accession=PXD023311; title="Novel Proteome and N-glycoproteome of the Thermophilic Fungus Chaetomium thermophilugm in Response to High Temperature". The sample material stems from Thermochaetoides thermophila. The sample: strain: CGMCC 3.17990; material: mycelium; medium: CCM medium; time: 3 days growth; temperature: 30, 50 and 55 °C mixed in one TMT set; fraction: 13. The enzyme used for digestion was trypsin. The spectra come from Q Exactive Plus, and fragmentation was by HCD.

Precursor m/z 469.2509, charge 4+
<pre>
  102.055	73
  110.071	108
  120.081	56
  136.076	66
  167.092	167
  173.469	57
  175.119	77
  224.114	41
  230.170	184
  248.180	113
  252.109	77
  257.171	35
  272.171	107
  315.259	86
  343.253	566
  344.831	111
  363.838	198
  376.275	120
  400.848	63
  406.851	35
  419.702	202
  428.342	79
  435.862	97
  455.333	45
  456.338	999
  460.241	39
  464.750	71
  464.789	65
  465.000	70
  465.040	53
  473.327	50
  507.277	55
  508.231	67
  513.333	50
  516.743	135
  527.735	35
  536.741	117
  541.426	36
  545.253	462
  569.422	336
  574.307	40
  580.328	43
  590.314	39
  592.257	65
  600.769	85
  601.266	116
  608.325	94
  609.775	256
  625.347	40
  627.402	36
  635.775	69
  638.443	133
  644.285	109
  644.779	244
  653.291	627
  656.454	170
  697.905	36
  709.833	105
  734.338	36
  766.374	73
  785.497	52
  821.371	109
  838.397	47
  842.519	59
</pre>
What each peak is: 102.055 [imm E]; 110.071 [imm H]; 136.076 [imm Y]; 175.119 [y1]; 224.114 [internal-GH[+57.0215]-CO]; 230.170 [cleaved tag]; 252.109 [internal-GH[+57.0215]]; 272.171 [y2]; 315.259 [a1]; 343.253 [b1]; 344.831 [y7+++]; 363.838 [y8+++]; 406.851 [y9+++]; 419.702 [y6++]; 428.342 [a2]; 435.862 [y10+++]; 456.338 [b2]; 464.750 [p-H2O++++]; 465.000 [p-NH3++++]; 508.231 [y7-NH3++]; 516.743 [y7++]; 536.741 [y8-NH3++]; 541.426 [a3]; 545.253 [y8++]; 569.422 [b3]; 574.307 [y4-NH3]; 600.769 [y9-H2O++]; 601.266 [y9-NH3++]; 609.775 [y9++]; 638.443 [b4-H2O]; 644.285 [y10-H2O++]; 644.779 [y10-NH3++]; 653.291 [y10++]; 656.454 [b4]; 709.833 [y11++]; 734.338 [y5-NH3]; 766.374 [y12++]; 785.497 [b5]; 821.371 [y6-NH3]; 838.397 [y6]; 842.519 [b6]
Candidates:
1) [+229.1629]-LLLSEGH[+57.0215]SC[+57.0215]YRPR: 90%
PTMs: a TMT 6/10/11-plex tag on the N-terminus, carbamidomethylation on H7 and carbamidomethylation on C9
Error: -4.6 ppm
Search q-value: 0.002
From protein: 40S ribosomal protein S6 (CTHT_0005340, G0RY43)
Species: Chaetomium thermophilum
Neutral mass: 1872.974 Da
Stretches of unproven order: S8-R11